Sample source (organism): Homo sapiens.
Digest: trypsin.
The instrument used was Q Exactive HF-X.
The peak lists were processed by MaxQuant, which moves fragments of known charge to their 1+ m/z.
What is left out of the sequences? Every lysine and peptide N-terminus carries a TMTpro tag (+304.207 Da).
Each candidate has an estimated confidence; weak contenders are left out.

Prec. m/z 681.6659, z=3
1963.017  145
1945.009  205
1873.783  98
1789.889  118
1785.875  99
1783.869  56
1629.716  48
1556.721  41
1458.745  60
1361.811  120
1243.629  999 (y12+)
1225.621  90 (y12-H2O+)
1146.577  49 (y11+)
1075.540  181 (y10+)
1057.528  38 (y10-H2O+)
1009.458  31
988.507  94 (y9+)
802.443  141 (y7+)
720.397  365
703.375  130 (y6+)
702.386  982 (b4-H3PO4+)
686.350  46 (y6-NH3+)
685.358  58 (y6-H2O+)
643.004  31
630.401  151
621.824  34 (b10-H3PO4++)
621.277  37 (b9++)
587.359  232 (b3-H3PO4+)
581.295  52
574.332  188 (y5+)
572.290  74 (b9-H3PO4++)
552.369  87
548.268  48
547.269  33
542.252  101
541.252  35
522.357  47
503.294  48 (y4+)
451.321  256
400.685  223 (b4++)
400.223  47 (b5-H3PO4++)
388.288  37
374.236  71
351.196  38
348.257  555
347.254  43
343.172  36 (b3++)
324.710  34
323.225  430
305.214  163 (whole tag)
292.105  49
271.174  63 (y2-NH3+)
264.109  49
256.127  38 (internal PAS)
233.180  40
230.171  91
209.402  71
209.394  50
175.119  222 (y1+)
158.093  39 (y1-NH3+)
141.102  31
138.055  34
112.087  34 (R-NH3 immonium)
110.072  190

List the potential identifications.
RGS(ph)DPASGEVEASQLR (very high, 99%)